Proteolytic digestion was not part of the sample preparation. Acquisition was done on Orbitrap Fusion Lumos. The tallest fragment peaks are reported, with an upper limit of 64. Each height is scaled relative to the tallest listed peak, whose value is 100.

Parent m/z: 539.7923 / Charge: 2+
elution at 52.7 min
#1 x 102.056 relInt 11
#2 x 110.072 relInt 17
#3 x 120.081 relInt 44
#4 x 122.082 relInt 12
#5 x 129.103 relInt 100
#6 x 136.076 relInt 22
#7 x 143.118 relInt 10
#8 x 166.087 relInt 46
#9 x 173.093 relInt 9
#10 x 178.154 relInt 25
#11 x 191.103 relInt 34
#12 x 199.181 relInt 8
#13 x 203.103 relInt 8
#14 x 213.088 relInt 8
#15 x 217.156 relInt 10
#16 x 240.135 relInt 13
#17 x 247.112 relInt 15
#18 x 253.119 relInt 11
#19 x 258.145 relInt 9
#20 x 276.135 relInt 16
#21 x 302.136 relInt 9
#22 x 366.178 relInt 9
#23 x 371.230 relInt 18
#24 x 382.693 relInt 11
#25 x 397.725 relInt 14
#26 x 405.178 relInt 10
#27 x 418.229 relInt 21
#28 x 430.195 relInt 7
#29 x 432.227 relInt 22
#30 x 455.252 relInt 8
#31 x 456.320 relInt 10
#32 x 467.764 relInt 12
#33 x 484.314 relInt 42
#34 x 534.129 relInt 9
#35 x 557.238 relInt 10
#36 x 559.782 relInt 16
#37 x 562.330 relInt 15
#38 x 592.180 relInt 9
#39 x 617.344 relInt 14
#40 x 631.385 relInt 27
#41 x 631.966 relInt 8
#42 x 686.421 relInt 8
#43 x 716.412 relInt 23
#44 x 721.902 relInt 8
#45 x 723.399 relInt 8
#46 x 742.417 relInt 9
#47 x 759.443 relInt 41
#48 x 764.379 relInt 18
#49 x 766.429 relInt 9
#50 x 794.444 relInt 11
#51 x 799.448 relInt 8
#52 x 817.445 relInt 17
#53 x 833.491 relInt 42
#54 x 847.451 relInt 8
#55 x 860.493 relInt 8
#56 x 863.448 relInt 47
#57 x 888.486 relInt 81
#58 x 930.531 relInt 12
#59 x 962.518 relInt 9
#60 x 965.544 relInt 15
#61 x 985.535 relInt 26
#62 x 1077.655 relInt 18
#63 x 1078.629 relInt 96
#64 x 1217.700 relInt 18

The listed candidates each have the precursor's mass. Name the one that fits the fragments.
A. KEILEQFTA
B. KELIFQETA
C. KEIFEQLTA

B fits best.

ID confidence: 99%
Ion assignments:
191.103 y2+
258.145 b2+
371.230 b3+
484.314 b4+
631.385 b5+
759.443 b6+
888.486 b7+
173.093 y2-H2O+
302.136 y3-H2O+
430.195 y4-H2O+
240.135 b2-H2O+
742.417 b6-NH3+
456.320 a4+
860.493 a7+
405.178 int. FQE
102.056 imm(E)
120.081 imm(F)
Likely interfering peptide: VM[Oxidation]FGGKQVVV (2+, m/z 540.30): y2+ 217.156, b2+ 247.112, y7+ 686.421, b7+ 764.379, y8+ 833.491, b8+ 863.448, b9+ 962.518